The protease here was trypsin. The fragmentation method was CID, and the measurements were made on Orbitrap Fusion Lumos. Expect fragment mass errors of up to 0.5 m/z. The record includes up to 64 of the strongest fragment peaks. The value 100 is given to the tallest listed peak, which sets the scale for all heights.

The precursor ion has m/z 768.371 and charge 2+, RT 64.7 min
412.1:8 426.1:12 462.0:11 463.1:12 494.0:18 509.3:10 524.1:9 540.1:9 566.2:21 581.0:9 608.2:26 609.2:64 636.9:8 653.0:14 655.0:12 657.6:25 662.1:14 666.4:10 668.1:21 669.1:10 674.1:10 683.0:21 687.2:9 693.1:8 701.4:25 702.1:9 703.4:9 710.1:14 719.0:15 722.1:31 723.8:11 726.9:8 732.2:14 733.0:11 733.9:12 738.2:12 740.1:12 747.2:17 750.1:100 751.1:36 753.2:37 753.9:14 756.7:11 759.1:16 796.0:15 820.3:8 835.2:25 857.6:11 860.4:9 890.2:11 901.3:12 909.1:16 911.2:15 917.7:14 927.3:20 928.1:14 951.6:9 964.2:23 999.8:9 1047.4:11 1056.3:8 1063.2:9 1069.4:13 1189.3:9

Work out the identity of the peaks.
[(426.1, "b4-H2O"), (494.0, "y4"), (609.2, "y5"), (683.0, "b6-H2O"), (722.1, "y6"), (759.1, "parent-H2O++"), (796.0, "b7-H2O"), (835.2, "y7"), (909.1, "b8-H2O"), (927.3, "b8"), (928.1, "b8 13C"), (964.2, "y8"), (1189.3, "b10")]

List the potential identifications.
EAQDQELLDFTAR
Reliability: confident